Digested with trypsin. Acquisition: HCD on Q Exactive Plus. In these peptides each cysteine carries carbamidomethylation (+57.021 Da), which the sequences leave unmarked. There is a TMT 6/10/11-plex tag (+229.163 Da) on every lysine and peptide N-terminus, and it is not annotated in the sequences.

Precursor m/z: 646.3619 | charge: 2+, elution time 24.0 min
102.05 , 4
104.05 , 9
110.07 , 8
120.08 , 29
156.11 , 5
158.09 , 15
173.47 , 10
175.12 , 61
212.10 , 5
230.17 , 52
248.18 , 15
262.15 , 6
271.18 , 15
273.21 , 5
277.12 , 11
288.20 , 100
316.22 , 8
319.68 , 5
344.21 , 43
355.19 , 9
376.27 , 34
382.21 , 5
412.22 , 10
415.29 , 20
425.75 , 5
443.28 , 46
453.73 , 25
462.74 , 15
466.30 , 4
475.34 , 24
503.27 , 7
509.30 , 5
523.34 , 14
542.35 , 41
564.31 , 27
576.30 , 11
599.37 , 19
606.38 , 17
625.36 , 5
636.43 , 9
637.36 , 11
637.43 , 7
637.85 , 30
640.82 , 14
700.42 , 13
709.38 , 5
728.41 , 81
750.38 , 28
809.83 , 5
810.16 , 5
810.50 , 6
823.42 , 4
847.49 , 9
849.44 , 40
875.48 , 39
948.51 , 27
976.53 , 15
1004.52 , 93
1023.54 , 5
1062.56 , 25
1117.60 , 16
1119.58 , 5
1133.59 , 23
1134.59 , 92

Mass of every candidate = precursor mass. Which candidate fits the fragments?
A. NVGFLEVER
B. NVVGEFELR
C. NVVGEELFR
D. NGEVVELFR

B fits best.

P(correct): 99%
Annotated peaks: 175.12 (y1), 288.20 (y2), 564.31 (y4), 750.38 (y6), 849.44 (y7), 948.51 (y8), 344.21 (b1), 443.28 (b2), 542.35 (b3), 599.37 (b4), 728.41 (b5), 875.48 (b6), 1004.52 (b7), 158.09 (y1-17), 271.18 (y2-17), 316.22 (a1), 415.29 (a2), 700.42 (a5), 847.49 (a6), 976.53 (a7), 637.36 (p-18(2+)), 637.85 (p-17(2+)), 277.12 (internal EF), 102.05 (immonium E), 120.08 (immonium F), 230.17 (whole tag)